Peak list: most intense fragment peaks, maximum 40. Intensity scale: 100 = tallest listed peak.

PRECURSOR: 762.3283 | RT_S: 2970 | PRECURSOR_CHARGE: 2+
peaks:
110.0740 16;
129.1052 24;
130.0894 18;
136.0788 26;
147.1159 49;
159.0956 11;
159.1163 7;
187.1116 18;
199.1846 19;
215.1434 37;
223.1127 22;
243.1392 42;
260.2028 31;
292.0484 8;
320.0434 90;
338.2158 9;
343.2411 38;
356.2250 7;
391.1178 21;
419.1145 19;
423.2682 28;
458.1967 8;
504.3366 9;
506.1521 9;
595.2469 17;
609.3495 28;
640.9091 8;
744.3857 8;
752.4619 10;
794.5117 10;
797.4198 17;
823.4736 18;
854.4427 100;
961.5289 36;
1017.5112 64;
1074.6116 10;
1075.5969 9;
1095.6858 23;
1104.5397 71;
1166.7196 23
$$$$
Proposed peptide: C[Carbamidomethyl]C[Carbamidomethyl]VSYGGMWYLK 90%
Modified residues: carbamidomethylation on C1 and carbamidomethylation on C2
Elemental formula: C68H98N16O18S3
Monoisotopic mass: 1522.6407 Da
Precursor mass error: +0.9 ppm
Matched intensity: 12%
Protein match: DNA-directed RNA polymerase III subunit RPC5 (POLR3E, Q9NVU0)
Taxon: Homo sapiens
Precursor neutral mass: 1522.642 Da
Stretches of unproven order: C1-V3, S4-M8, Y10-K12
Peaks accounted for: 423.2682 y_3, 609.3495 y_4, 1104.5397 y_9

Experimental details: Organism: Homo sapiens. The data were collected using HCD fragmentation.